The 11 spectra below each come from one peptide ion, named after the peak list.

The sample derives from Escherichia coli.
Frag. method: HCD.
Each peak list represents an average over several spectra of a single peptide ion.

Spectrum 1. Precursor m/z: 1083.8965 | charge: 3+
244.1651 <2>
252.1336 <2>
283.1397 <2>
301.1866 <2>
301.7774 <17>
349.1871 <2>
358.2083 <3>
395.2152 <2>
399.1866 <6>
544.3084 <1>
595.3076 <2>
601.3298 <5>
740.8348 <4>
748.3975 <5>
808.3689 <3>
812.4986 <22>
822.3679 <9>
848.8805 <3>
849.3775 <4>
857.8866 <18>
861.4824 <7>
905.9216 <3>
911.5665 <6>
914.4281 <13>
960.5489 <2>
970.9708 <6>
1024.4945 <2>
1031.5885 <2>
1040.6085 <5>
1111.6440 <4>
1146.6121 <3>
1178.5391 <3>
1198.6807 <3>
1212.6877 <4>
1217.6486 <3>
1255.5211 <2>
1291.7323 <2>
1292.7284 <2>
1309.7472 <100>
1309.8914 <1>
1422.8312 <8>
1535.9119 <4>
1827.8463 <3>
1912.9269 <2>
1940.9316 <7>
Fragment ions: {"812.50": "y7", "911.57": "y8", "1040.61": "y9", "1111.64": "y10", "1212.69": "y11", "1309.75": "y12", "1422.83": "y13", "1535.91": "y14", "395.22": "b3", "1178.54": "b10", "740.83": "b13++", "822.37": "b14++", "857.89": "b15++", "1827.85": "b16", "914.43": "b16++", "1940.93": "b17", "970.97": "b17++", "1291.73": "y12-H2O", "1292.73": "y12-NH3", "848.88": "b15-H2O++", "849.38": "b15-NH3++", "905.92": "b16-NH3++", "1912.93": "a17", "399.19": "int. PTAE", "595.31": "int. PTAEVP"}
Sequence: HTRPLEEEADTSNYALIPTAEVPLTNLVR, 90%
Formula: C142H229N39O48

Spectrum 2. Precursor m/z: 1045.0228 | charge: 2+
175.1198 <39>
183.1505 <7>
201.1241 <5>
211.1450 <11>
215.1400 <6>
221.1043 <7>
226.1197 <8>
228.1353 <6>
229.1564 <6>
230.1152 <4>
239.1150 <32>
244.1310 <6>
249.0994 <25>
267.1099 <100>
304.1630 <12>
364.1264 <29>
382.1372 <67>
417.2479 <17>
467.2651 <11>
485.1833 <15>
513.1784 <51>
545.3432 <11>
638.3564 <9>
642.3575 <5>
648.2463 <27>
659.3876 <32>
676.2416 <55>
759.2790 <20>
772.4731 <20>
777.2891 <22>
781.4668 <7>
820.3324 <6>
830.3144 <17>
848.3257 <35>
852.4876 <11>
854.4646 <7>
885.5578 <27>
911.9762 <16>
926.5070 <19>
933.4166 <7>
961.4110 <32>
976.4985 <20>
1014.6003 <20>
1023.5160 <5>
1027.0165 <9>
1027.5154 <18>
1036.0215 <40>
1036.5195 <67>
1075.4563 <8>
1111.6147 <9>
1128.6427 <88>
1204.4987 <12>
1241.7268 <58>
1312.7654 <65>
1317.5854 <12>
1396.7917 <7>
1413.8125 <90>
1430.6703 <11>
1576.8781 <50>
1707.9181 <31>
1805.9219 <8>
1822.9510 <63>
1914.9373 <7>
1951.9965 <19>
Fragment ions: {"175.12": "y1", "304.16": "y2", "417.25": "y3", "545.34": "y4", "659.39": "y5", "772.47": "y6", "885.56": "y7", "1014.60": "y8", "1128.64": "y9", "1241.73": "y10", "1312.77": "y11", "1413.81": "y12", "1576.88": "y13", "1707.92": "y14", "854.46": "y14++", "1822.95": "y15", "911.98": "y15++", "1952.00": "y16", "976.50": "y16++", "267.11": "b2", "382.14": "b3", "513.18": "b4", "676.24": "b5", "777.29": "b6", "848.33": "b7", "961.41": "b8", "1075.46": "b9", "1204.50": "b10", "1317.59": "b11", "1430.67": "b12", "1914.94": "b16", "642.36": "y5-NH3", "1111.61": "y9-NH3", "1396.79": "y12-NH3", "1805.92": "y15-NH3", "249.10": "b2-H2O", "364.13": "b3-H2O", "759.28": "b6-H2O", "830.31": "b7-H2O", "239.12": "a2", "485.18": "a4", "648.25": "a5", "820.33": "a7", "933.42": "a8", "1036.02": "parent-H2O++", "1036.52": "parent-NH3++", "228.14": "int. IN"}
Sequence: HEDMYTAINELINKLER, 99%
Formula: C90H145N25O30S

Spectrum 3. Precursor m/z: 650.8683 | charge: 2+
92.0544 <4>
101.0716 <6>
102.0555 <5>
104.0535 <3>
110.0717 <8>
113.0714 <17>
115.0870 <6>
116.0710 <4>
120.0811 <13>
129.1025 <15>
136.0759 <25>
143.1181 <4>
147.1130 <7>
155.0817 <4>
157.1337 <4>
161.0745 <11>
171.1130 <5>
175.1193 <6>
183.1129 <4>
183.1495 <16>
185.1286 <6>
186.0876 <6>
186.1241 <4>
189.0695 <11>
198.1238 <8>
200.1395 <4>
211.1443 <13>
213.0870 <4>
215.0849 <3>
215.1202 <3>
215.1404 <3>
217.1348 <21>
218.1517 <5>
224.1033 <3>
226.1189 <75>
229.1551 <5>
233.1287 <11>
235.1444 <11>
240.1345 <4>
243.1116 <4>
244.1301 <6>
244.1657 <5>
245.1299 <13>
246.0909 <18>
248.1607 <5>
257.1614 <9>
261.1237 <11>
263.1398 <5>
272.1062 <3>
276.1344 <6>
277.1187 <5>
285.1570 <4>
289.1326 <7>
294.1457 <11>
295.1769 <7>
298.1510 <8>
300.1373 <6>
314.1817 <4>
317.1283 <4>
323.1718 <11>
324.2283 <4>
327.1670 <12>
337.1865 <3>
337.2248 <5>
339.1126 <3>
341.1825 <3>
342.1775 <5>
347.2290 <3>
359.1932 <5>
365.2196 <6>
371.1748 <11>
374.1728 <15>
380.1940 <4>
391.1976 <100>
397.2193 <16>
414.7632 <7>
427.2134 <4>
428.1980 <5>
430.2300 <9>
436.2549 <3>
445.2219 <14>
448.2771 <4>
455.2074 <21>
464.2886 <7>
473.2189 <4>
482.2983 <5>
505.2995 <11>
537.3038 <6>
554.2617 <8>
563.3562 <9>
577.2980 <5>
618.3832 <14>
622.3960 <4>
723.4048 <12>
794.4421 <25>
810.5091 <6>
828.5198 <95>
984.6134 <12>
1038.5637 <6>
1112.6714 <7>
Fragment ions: {"147.11": "y1", "248.16": "y2", "347.23": "y3", "448.28": "y4", "505.30": "y5", "618.38": "y6", "828.52": "y8", "414.76": "y8++", "984.61": "y10", "1112.67": "y12", "189.07": "b2", "246.09": "b3", "317.13": "b4", "473.22": "b6", "129.10": "y1-H2O", "810.51": "y8-H2O", "455.21": "b6-H2O", "161.07": "a2", "289.13": "a4", "445.22": "a6", "186.09": "int. GAG", "285.16": "int. GAGV", "324.23": "int. PIL", "359.19": "int. GTVT", "482.30": "int. PILGT", "104.05": "immonium M"}
Sequence: GMGAGVPILGTVTK, 99%
Formula: C57H101N15O17S

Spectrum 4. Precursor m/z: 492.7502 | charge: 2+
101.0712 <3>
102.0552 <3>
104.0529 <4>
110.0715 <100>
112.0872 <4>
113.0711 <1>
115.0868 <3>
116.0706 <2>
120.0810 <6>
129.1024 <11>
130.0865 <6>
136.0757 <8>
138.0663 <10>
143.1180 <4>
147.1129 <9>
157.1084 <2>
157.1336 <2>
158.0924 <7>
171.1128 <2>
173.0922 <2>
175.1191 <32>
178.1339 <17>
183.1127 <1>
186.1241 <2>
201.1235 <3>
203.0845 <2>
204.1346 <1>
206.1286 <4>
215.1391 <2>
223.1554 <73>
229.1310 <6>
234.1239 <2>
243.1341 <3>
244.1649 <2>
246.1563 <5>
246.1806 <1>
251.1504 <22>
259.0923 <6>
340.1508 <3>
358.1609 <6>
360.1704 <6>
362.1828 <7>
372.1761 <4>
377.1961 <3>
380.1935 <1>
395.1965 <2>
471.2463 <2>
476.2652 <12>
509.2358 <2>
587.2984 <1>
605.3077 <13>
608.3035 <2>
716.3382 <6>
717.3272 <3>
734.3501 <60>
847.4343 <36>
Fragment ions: {"175.12": "y1", "246.16": "y2", "377.20": "y3", "476.27": "y4", "605.31": "y5", "734.35": "y6", "847.43": "y7", "251.15": "b2", "380.19": "b3", "509.24": "b4", "608.30": "b5", "157.11": "y1-H2O", "158.09": "y1-NH3", "229.13": "y2-NH3", "360.17": "y3-NH3", "587.30": "y5-H2O", "716.34": "y6-H2O", "717.33": "y6-NH3", "362.18": "b3-H2O", "223.16": "a2", "203.08": "int. MA", "215.14": "int. IE-CO", "243.13": "int. IE", "259.09": "int. EE", "340.15": "int. EEV-H2O", "358.16": "int. EEV", "372.18": "int. IEE", "471.25": "int. IEEV", "102.06": "immonium E", "104.05": "immonium M", "110.07": "immonium H", "112.09": "immonium R-NH3"}
Sequence: HIEEVMAR, 99%
Formula: C41H69N13O13S

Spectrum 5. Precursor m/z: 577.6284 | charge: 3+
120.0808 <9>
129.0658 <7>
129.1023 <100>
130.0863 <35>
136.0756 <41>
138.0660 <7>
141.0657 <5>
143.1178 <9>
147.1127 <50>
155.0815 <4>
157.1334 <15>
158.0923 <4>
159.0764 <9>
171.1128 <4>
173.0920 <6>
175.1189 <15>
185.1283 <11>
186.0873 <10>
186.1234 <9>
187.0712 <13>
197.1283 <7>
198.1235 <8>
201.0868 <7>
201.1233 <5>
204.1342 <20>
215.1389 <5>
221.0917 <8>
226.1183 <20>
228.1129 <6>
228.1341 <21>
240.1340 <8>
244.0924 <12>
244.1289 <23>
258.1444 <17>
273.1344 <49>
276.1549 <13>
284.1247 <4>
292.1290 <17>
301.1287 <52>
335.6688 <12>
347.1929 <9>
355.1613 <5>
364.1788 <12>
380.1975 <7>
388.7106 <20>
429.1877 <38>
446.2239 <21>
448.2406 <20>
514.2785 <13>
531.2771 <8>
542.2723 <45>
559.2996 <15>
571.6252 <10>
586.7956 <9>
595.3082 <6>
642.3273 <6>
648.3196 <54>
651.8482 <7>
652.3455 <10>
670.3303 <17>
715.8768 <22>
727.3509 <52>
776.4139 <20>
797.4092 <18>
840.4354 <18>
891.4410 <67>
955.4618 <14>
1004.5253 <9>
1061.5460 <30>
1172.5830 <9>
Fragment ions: {"147.11": "y1", "276.15": "y2", "347.19": "y3", "448.24": "y4", "648.32": "y6", "776.41": "y7", "388.71": "y7++", "891.44": "y8", "446.22": "y8++", "1004.53": "y9", "1061.55": "y10", "531.28": "y10++", "595.31": "y11++", "651.85": "y12++", "715.88": "y14++", "797.41": "y15++", "301.13": "b2", "429.19": "b4", "542.27": "b5", "670.33": "b6", "335.67": "b6++", "727.35": "b7", "364.18": "b7++", "840.44": "b8", "955.46": "b9", "642.33": "b12++", "129.10": "y1-H2O", "130.09": "y1-NH3", "258.14": "y2-H2O", "380.20": "y7-NH3++", "1172.58": "y11-NH3", "586.80": "y11-NH3++", "273.13": "a2", "514.28": "a5", "571.63": "parent-H2O+++", "129.07": "int. GA", "143.12": "int. GL-CO", "155.08": "int. TA-H2O", "157.13": "int. AL-CO", "158.09": "int. QG-CO", "171.11": "int. GL", "173.09": "int. TA", "185.13": "int. AL", "186.09": "int. QG", "201.09": "int. AE", "221.09": "int. YG", "244.13": "int. N(deam)K", "292.13": "int. YGA", "136.08": "immonium Y", "652.35": "y12++ isotope"}
Sequence: HYGALQGLN(deam)KAETAEK, 99%
Formula: C75H119N21O26

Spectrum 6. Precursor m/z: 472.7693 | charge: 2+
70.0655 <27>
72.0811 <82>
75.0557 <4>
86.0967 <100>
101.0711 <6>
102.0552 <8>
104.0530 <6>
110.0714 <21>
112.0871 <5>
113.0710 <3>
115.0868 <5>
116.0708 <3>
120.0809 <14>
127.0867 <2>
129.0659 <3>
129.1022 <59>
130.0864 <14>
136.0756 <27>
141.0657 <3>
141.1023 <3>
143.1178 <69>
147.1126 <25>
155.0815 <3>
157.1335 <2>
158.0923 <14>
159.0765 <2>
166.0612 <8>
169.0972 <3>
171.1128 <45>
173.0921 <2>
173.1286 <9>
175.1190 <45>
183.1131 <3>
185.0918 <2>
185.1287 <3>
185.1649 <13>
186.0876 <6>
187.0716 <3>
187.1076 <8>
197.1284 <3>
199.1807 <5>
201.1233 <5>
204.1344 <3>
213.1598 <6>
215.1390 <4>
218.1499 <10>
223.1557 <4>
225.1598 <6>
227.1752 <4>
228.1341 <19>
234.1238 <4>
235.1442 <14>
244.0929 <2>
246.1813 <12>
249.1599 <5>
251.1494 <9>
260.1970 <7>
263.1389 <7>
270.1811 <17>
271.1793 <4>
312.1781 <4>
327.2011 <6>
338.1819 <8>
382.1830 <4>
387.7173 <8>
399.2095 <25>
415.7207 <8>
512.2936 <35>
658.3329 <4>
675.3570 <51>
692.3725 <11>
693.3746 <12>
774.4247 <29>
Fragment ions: {"175.12": "y1", "312.18": "y2", "399.21": "y3", "512.29": "y4", "675.36": "y5", "338.18": "y5++", "774.42": "y6", "387.72": "y6++", "171.11": "b2", "270.18": "b3", "158.09": "y1-NH3", "382.18": "y3-NH3", "658.33": "y5-NH3", "143.12": "a2", "173.13": "int. IS-CO", "183.11": "int. IS-H2O", "185.16": "int. IV-CO", "201.12": "int. IS", "213.16": "int. IV", "235.14": "int. VY-CO", "263.14": "int. VY", "72.08": "immonium V", "86.10": "immonium L/I", "110.07": "immonium H", "112.09": "immonium R-NH3", "136.08": "immonium Y", "271.18": "b3 isotope"}
Sequence: GIVYISHR, 99%
Formula: C43H69N13O11

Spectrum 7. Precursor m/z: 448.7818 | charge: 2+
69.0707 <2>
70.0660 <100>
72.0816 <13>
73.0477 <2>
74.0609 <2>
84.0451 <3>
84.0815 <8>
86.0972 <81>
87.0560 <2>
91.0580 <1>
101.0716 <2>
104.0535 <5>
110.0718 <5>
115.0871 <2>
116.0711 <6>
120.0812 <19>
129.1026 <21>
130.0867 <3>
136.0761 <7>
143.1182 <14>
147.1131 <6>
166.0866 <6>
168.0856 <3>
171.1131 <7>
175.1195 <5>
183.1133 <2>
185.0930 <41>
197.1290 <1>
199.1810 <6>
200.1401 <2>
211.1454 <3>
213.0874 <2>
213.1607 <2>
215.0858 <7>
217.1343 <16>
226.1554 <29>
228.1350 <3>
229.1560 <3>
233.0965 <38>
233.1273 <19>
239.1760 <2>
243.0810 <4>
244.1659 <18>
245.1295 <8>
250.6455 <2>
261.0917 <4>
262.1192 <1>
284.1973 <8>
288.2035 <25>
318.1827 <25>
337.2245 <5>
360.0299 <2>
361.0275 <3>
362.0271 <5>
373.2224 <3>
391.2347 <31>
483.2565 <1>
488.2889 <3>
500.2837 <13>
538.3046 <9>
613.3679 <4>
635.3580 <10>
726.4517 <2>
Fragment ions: {"175.12": "y1", "288.20": "y2", "500.28": "y4", "250.65": "y4++", "613.37": "y5", "726.45": "y6", "171.11": "b2", "284.20": "b3", "483.26": "y4-NH3", "143.12": "a2", "70.07": "immonium P", "86.10": "immonium L/I"}
Sequence: GLIIPDLR, 99%
Formula: C41H73N11O11

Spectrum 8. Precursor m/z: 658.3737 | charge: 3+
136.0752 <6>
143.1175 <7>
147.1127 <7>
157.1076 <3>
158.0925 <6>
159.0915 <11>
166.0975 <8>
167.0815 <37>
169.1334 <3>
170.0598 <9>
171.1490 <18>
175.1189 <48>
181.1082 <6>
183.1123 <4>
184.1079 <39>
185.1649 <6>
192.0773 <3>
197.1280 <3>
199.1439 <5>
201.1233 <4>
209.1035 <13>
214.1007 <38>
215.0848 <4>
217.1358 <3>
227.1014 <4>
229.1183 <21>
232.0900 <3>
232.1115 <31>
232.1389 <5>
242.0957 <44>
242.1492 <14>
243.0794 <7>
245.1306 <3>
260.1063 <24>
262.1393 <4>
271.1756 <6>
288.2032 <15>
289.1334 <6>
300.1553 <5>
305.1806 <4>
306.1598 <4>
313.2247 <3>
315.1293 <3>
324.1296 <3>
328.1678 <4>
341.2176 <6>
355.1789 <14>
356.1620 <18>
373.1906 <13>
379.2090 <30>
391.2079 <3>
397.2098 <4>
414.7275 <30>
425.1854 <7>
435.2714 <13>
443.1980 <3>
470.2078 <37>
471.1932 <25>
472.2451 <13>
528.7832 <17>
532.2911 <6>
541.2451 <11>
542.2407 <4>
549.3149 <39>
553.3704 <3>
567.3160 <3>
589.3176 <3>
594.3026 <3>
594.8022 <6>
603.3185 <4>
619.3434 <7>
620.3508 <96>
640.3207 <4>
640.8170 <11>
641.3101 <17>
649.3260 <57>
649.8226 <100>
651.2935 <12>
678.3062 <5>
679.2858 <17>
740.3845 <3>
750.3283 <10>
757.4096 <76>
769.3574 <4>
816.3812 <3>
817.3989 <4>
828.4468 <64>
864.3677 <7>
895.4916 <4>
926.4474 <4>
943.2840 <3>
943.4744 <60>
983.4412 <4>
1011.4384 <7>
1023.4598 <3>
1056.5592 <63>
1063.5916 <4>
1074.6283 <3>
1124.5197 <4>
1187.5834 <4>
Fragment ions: {"147.11": "y1", "305.18": "y3", "567.32": "y5", "895.49": "y8", "1063.59": "y10", "532.29": "y10++", "589.32": "y11++", "242.15": "b3", "341.22": "b4", "553.37": "b6", "143.12": "a2", "313.22": "a4", "136.08": "immonium Y"}
Sequence: GLAVVLVGSNPASQIYVASK, 90%
Formula: C89H149N23O27

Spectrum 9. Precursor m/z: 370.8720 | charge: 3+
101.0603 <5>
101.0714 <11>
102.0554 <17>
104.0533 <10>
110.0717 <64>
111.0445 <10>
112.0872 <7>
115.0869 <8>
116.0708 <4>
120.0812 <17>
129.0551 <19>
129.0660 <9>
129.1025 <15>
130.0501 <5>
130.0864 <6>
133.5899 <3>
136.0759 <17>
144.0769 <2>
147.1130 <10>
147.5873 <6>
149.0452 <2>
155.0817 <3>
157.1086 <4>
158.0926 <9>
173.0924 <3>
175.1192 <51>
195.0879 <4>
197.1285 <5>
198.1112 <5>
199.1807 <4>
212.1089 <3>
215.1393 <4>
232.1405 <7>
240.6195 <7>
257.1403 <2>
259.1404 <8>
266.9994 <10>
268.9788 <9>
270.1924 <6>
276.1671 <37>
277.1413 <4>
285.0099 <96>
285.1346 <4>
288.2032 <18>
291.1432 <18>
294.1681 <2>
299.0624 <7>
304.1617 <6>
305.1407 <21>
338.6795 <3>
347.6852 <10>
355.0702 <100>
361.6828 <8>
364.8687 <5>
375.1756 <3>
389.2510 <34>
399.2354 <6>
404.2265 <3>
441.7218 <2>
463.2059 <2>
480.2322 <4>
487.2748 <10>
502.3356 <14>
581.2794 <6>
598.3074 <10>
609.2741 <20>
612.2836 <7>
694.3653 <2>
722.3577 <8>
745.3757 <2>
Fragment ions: {"175.12": "y1", "276.17": "y2", "389.25": "y3", "502.34": "y4", "487.27": "y8++", "294.17": "b2", "147.59": "b2++", "212.11": "b3++", "480.23": "b4", "240.62": "b4++", "609.27": "b5", "305.14": "b5++", "722.36": "b6", "361.68": "b6++", "157.11": "y1-H2O", "158.09": "y1-NH3", "259.14": "y2-NH3", "277.14": "b2-NH3", "463.21": "b4-NH3", "581.28": "a5", "694.37": "a6", "364.87": "parent-H2O+++", "102.06": "immonium E", "110.07": "immonium H", "112.09": "immonium R-NH3"}
Sequence: HREGELITR, 99%
Formula: C46H79N17O15

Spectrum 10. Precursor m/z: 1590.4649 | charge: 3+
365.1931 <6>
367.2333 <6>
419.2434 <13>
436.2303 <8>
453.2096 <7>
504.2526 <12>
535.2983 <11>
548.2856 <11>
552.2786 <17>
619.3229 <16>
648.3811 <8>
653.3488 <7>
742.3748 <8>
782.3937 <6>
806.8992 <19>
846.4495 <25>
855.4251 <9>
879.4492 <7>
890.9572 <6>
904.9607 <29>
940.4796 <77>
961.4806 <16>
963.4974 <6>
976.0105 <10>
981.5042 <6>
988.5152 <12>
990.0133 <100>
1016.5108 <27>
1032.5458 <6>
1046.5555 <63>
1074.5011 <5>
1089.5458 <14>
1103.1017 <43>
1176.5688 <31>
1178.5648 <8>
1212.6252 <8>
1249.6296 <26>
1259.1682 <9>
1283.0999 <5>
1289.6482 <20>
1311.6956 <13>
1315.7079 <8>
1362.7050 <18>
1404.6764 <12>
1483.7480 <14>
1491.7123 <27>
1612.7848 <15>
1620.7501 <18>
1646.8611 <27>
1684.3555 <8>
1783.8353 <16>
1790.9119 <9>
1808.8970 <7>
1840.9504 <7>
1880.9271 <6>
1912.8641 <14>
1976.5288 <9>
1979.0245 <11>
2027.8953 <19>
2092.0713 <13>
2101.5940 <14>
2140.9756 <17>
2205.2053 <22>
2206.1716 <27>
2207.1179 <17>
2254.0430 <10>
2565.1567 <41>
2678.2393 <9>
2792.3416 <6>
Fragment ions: {"419.24": "y3", "548.29": "y4", "619.32": "y5", "846.45": "y7", "961.48": "y8", "1089.55": "y9", "1176.57": "y10", "1289.65": "y11", "1404.68": "y12", "1491.71": "y13", "1620.75": "y14", "1783.84": "y15", "1912.86": "y16", "2027.90": "y17", "2140.98": "y18", "2254.04": "y19", "1283.10": "y22++", "365.19": "b4", "436.23": "b5", "535.30": "b6", "648.38": "b7", "879.45": "b9", "1016.51": "b10", "1212.63": "b12", "1311.70": "b13", "1483.75": "b15", "742.37": "b15++", "1612.78": "b16", "806.90": "b16++", "855.43": "b17++", "1808.90": "b18", "904.96": "b18++", "940.48": "b19++", "1979.02": "b20", "990.01": "b20++", "2092.07": "b21", "1046.56": "b21++", "2205.21": "b22", "1103.10": "b22++", "1840.95": "b35++", "1790.91": "b18-H2O", "988.52": "a10", "367.23": "int. PVAV", "653.35": "int. PDVILD"}
Sequence: GLGHAVLC(cam)AHPVVGDEPVAVILPDVILDEYESDLSQDNLAEMIR, 99%
Formula: C209H334N54O69S2

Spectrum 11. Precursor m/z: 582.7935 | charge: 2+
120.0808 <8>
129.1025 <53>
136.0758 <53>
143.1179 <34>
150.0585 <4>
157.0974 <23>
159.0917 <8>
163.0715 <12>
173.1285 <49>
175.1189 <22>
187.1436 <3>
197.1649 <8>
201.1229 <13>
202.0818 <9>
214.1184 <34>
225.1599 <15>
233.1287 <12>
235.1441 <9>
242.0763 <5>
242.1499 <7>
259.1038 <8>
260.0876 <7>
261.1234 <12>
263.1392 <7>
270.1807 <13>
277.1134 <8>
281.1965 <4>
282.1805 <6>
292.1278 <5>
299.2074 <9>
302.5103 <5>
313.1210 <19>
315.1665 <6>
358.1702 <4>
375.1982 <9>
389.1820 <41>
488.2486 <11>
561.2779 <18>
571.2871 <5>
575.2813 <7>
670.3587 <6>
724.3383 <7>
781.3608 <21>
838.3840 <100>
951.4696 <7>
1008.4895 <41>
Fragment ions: {"175.12": "y1", "375.20": "y3", "561.28": "y4", "724.34": "y5", "781.36": "y6", "838.38": "y7", "951.47": "y8", "1008.49": "y9", "157.10": "b2", "214.12": "b3", "358.17": "y3-NH3", "129.10": "a2", "270.18": "int. VGL", "136.08": "immonium Y", "159.09": "immonium W"}
Sequence: GVGLGGYWAER, 99%
Formula: C53H77N15O15